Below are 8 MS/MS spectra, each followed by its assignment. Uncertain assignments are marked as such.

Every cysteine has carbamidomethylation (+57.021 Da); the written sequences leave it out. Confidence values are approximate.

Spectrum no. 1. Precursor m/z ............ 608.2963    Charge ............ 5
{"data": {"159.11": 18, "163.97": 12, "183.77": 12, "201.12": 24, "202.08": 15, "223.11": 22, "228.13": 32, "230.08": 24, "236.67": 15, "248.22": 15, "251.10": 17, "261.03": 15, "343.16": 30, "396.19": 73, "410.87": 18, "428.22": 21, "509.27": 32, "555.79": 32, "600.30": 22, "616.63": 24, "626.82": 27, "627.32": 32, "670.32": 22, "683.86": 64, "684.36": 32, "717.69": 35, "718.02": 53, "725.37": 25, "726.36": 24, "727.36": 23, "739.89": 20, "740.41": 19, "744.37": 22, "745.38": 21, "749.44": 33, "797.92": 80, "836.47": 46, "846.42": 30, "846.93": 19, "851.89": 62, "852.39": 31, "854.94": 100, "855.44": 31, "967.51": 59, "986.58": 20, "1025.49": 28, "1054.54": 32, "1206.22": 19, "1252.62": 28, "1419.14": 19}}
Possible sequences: no peptide assigned
Measured neutral mass: 3036.445 Da

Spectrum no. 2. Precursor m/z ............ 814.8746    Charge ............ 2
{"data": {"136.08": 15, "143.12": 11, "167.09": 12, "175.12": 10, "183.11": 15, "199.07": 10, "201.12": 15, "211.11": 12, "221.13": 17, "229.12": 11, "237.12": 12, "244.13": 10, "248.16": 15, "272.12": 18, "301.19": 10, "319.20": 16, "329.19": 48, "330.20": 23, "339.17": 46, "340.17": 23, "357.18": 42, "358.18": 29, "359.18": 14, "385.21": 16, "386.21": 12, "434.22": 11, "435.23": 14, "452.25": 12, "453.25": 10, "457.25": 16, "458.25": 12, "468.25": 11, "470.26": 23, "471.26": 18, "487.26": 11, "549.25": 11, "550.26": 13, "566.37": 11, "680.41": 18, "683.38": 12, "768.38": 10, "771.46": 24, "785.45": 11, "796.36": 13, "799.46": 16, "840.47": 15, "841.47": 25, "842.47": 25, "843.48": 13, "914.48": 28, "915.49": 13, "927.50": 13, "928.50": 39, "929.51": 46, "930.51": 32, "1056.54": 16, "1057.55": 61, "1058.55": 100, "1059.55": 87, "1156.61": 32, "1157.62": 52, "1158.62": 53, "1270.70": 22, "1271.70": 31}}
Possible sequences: {"SLQKIDEN(deam)VTT(ph)DGK": "55%", "SLQKIDEN(deam)VT(ph)TDGK": "35%"}
Measured neutral mass: 1627.735 Da
Explained peaks for the leading candidate:
b2-H2O 183.11
b2 201.12
a3 or y3-H2O 301.19
y3 319.20
b3 329.19
b4 457.25
y6-NH3 683.38
y13++ 771.46
b7-H2O 796.36
b8 929.51
b8 isotope 930.51

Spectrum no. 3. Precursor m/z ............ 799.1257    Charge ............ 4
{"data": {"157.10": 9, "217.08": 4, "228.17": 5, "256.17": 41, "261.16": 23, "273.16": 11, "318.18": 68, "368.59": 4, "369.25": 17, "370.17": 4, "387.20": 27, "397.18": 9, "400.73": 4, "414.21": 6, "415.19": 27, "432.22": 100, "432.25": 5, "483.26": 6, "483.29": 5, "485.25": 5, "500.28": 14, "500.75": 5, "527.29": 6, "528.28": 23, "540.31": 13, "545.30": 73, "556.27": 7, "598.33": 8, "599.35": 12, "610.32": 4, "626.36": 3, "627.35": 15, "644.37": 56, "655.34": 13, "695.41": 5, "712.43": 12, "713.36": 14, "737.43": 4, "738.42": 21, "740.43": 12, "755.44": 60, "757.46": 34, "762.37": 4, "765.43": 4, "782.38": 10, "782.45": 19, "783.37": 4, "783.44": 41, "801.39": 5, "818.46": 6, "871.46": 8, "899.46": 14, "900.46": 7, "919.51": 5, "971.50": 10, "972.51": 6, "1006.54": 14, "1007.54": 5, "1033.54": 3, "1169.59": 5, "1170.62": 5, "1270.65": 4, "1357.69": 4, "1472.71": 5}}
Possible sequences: no confident match
Measured neutral mass: 3192.474 Da

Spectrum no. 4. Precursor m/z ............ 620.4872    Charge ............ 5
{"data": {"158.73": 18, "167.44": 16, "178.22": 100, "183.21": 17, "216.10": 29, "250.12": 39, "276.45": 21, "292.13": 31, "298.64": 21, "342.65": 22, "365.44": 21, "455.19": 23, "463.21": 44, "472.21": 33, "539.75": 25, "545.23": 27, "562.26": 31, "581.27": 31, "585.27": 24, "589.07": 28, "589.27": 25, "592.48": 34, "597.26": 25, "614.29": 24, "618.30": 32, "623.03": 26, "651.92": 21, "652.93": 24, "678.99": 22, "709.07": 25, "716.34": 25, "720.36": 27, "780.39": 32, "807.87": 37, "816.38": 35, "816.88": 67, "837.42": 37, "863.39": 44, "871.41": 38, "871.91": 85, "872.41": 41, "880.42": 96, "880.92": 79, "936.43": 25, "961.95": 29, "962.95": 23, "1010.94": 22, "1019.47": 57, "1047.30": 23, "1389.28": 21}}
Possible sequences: no peptide assigned
Measured neutral mass: 3097.400 Da

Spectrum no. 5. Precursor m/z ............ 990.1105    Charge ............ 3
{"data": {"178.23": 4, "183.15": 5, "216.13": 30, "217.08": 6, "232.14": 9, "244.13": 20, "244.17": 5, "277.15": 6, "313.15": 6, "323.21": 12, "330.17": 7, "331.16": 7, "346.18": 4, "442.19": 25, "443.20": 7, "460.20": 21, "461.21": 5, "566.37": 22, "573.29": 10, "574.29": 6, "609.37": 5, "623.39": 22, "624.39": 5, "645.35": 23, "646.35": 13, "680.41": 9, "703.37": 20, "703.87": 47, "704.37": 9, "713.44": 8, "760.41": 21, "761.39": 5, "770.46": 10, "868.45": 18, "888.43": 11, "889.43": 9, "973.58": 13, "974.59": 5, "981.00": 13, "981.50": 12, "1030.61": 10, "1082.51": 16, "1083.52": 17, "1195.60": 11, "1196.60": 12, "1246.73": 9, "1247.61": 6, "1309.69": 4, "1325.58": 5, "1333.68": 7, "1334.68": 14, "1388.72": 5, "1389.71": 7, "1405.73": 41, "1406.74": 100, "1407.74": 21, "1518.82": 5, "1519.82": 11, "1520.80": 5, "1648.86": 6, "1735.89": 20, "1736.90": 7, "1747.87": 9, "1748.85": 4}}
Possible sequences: no peptide assigned
Measured neutral mass: 2967.310 Da

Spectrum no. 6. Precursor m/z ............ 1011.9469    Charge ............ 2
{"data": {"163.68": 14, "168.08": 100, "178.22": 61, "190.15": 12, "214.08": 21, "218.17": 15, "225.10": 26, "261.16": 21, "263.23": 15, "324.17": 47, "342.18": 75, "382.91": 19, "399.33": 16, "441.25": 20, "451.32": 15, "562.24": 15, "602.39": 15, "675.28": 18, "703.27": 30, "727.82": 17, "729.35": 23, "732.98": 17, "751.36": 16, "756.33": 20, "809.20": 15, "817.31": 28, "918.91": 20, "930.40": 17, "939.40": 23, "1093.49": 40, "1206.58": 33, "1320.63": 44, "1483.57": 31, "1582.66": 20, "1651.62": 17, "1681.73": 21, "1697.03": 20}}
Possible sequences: {"ENVVFNQNFLNTKS(ph)CK selected as M+1": "30%", "ENVVFNQ(deam)NFLNTKS(ph)CK": "20%", "ENVVFN(deam)QNFLNTKS(ph)CK": "15%", "ENVVFNQ(deam)NFLNT(ph)KSCK": "10%"}
Measured neutral mass: 2021.879 Da (M+1 peak)
Explained peaks for the leading candidate:
y4 602.39
a6 675.28
y5 or b6 703.27
y6 817.31
y7 930.40
y9-H3PO4 1093.49

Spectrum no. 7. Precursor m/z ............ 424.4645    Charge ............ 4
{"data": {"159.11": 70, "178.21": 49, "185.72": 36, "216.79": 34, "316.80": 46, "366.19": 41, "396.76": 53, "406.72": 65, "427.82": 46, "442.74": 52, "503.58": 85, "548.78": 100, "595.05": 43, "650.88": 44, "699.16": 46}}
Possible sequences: unknown
Measured neutral mass: 1693.829 Da

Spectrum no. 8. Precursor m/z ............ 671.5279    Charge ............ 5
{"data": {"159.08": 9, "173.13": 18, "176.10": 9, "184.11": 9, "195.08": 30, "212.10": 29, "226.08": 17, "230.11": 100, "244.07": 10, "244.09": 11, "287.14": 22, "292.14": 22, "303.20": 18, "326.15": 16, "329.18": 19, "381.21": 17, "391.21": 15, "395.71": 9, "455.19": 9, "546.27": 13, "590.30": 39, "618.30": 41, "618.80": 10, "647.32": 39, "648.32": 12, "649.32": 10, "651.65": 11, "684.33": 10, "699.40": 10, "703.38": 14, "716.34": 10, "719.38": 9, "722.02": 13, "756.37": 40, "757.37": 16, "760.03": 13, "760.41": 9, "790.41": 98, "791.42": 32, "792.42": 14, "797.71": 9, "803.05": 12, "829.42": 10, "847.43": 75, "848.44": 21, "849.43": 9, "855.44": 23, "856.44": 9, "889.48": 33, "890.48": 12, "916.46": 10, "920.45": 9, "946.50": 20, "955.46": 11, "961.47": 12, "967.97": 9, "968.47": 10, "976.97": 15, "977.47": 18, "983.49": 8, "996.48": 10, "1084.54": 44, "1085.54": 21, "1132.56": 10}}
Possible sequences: {"NKYYQINYYIISLASIAFFSHFLDS(ph)QK": "60%", "NKY(ph)YQINYYIISLASIAFFSHFLDSQK": "10%", "NKYY(ph)QINYYIISLASIAFFSHFLDSQK": "10%", "NKYYQINYYIISLASIAFFS(ph)HFLDSQK": "5%"}
Measured neutral mass: 3352.603 Da
Explained peaks for the leading candidate:
b2-NH3 226.08
y4-H3PO4++ 230.11
y6-H3PO4 719.38
y19+++ 756.37
y12++ 760.41
y14-H3PO4++ 790.41
y15-H3PO4++ 847.43
y17++ 996.48

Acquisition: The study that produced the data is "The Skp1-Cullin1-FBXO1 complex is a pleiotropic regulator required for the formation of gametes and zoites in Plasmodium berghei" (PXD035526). Sample from Plasmodium berghei anka. Fragments were measured at unit resolution, so match them within 0.5 m/z.